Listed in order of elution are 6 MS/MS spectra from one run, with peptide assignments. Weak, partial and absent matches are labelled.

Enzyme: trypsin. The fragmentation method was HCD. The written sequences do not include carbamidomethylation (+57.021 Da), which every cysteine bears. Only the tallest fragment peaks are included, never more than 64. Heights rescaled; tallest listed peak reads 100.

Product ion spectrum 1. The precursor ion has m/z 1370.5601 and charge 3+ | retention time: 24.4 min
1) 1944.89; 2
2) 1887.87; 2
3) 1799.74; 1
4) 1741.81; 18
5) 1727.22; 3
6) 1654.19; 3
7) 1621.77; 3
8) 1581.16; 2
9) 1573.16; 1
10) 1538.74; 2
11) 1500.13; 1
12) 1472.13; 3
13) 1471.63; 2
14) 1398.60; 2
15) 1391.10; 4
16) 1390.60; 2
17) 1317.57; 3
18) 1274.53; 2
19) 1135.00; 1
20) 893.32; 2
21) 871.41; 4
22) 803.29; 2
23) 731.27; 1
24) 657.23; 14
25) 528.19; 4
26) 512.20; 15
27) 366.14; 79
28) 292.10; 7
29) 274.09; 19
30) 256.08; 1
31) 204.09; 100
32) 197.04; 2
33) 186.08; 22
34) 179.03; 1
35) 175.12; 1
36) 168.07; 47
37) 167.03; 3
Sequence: no confident match

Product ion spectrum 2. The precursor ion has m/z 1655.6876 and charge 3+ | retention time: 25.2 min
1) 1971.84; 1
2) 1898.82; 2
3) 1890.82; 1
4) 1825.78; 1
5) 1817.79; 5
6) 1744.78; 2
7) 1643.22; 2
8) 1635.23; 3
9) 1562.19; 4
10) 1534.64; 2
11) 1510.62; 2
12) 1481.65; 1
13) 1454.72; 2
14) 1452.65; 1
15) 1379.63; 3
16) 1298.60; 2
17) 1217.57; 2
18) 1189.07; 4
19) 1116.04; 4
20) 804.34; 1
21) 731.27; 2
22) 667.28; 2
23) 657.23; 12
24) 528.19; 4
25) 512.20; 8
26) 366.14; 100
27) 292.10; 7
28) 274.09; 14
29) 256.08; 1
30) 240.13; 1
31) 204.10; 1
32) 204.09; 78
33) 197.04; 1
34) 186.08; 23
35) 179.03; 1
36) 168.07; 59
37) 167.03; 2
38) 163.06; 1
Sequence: unassigned

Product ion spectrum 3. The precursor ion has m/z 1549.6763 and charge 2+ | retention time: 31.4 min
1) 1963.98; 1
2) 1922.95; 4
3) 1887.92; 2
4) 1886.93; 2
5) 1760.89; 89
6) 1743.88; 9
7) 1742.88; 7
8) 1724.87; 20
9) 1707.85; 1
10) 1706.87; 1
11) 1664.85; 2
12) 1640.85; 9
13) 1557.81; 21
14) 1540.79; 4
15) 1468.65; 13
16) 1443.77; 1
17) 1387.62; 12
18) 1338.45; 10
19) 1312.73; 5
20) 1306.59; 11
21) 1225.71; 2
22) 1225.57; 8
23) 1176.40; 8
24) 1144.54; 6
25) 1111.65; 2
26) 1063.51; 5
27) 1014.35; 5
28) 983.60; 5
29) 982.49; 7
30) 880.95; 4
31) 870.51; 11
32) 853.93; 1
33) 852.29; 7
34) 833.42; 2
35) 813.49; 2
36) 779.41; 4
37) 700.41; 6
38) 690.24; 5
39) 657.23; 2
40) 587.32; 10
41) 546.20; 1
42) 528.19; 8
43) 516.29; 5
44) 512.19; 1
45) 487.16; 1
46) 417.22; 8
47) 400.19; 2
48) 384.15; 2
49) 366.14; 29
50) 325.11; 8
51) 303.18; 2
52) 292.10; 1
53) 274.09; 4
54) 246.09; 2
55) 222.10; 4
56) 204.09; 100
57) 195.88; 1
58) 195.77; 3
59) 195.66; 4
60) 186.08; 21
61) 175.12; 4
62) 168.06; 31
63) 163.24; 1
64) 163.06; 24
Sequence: NMSNQLGLLAVNQR, glycosylated (about 1541 Da of glycan, composition uncertain)
ID confidence: 90%
Annotated peaks:
y1: 175.12
y2: 303.18
y3: 417.22
y4: 516.29
y5: 587.32
y6: 700.41
y7: 813.49
y8: 870.51
y9: 983.60
y10: 1111.65
y11: 1225.71
y12: 1312.73
y13: 1443.77
b2: 246.09
y3-NH3: 400.19
ox HexNAc-2H2O: 168.06
ox HexNAc-H2O: 186.08
ox HexNAc: 204.09
ox HexHexNAc: 366.14
ox Hex2HexNAc: 528.19
Y0²⁺: 779.41
Y1²⁺: 880.95
Y2²⁺: 982.49
Y3²⁺: 1063.51
Y4²⁺: 1144.54
Y5²⁺: 1225.57
Y0: 1557.81
Y1: 1760.89
Y2: 1963.98

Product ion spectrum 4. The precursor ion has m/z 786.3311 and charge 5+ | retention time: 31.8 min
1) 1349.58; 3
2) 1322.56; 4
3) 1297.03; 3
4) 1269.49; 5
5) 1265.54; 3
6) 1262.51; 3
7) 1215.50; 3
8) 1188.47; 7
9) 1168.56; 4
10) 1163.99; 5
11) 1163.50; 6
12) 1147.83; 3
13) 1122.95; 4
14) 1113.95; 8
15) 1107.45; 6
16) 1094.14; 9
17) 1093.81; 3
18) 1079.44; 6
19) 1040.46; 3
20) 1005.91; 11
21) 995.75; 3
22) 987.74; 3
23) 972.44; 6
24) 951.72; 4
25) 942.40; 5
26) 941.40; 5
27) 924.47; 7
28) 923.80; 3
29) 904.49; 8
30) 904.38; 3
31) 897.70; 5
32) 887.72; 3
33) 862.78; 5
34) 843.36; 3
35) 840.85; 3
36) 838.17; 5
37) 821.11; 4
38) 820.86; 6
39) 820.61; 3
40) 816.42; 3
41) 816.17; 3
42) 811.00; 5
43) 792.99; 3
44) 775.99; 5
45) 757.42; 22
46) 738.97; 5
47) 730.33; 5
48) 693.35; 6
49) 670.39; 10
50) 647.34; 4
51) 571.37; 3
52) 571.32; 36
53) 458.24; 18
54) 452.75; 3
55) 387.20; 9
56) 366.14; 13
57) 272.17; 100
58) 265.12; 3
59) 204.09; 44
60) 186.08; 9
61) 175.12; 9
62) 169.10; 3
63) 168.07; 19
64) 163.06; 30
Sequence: HNN[Glycan:HexNAc2Hex5]DTQHIWESDSNEFSVIADPR
ID confidence: 90%
Monoisotopic mass: 3926.6237 Da; Intensity explained: 59%
Annotated peaks:
y1: 175.12
y2: 272.17
y3: 387.20
y4: 458.24
y5: 571.32
y6: 670.39
y7: 757.42
y8: 904.49
y8²⁺: 452.75
ox HexNAc-2H2O: 168.07
ox HexNAc-H2O: 186.08
ox HexNAc: 204.09
ox HexHexNAc: 366.14
Y3⁴⁺: 820.61
Y3³⁺: 1093.81
Y4³⁺: 1147.83
Y3⁴⁺+i: 820.86
Y3⁴⁺+2i: 821.11
Y3³⁺+i: 1094.14

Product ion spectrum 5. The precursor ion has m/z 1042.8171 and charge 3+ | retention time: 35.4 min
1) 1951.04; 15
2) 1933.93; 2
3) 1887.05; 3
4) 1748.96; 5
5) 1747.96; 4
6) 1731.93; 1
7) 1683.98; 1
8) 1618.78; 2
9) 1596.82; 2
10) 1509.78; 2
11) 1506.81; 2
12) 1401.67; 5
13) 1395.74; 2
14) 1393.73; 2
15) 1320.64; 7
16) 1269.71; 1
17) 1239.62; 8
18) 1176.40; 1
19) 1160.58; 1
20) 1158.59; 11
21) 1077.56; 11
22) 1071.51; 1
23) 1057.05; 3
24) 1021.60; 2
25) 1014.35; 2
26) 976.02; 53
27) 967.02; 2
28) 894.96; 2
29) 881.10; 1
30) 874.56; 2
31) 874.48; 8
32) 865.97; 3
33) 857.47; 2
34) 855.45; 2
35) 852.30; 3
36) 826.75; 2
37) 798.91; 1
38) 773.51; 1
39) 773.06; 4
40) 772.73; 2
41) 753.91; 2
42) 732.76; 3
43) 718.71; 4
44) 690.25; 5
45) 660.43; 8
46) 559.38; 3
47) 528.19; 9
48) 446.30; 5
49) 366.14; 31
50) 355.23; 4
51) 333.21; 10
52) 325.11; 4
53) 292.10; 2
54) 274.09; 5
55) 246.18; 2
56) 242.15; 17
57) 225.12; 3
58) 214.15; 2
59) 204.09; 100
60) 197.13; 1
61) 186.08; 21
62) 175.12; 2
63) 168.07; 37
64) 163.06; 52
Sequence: LQLSNGNM[Oxidation]TLTLLSVK plus an N-glycan near 1378 Da; its composition is open
ID confidence: 90%
Annotated peaks:
y2: 246.18
y3: 333.21
y4: 446.30
y5: 559.38
y6: 660.43
y7: 773.51
y8: 874.56
y9: 1021.60
y13: 1393.73
y14: 1506.81
y14²⁺: 753.91
b2: 242.15
b3: 355.23
b2-NH3: 225.12
b10-NH3: 1071.51
a2: 214.15
ox HexNAc-2H2O: 168.07
ox HexNAc-H2O: 186.08
ox HexNAc: 204.09
ox HexHexNAc: 366.14
ox Hex2HexNAc: 528.19
Y2³⁺: 718.71
Y3³⁺: 772.73
Y4³⁺: 826.75
Y0²⁺: 874.48
Y1²⁺: 976.02
Y2²⁺: 1077.56
Y3²⁺: 1158.59
Y4²⁺: 1239.62
Y5²⁺: 1320.64
Y0: 1747.96
Y1: 1951.04
Y0+i: 1748.96

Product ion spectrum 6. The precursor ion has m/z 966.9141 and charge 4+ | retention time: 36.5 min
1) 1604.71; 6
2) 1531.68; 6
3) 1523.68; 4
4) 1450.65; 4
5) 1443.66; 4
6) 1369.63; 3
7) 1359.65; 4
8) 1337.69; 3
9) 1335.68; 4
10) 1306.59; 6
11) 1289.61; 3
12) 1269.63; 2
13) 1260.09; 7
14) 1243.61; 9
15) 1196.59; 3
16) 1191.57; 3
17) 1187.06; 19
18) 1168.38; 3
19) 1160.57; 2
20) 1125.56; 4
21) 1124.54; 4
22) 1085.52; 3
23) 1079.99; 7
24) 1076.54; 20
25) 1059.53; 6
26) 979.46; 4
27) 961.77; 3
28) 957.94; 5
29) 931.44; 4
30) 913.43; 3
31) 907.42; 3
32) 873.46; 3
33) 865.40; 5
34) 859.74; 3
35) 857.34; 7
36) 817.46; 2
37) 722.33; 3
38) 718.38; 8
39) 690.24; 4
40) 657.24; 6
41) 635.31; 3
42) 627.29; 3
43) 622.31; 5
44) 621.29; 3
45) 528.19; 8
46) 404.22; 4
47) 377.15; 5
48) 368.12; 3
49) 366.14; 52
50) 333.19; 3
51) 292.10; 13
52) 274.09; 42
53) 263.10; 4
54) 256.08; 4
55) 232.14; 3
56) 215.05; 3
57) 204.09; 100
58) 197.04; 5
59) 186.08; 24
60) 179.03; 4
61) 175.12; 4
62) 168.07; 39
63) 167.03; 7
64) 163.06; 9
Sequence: ITPNNN[Glycan:HexNAc3Hex4Fuc1NeuAc1]GTYACFVSNLATGR
ID confidence: 90%
Monoisotopic mass: 3863.6300 Da; Intensity explained: 65%
Annotated peaks:
y1: 175.12
y2: 232.14
y3: 333.19
y4: 404.22
y7: 718.38
y8: 817.46
y10: 1124.54
ox HexNAc-2H2O: 168.07
ox HexNAc-H2O: 186.08
ox HexNAc: 204.09
ox NeuAc-H2O: 274.09
ox NeuAc: 292.10
ox HexHexNAc: 366.14
ox Hex2HexNAc: 528.19
ox HexHexNAcNeuAc: 657.24
Y3³⁺: 913.43
Y0²⁺: 1085.52
Y1²⁺: 1187.06
Y1+Fuc²⁺: 1260.09
Y3²⁺: 1369.63
Y4²⁺: 1450.65
Y5²⁺: 1531.68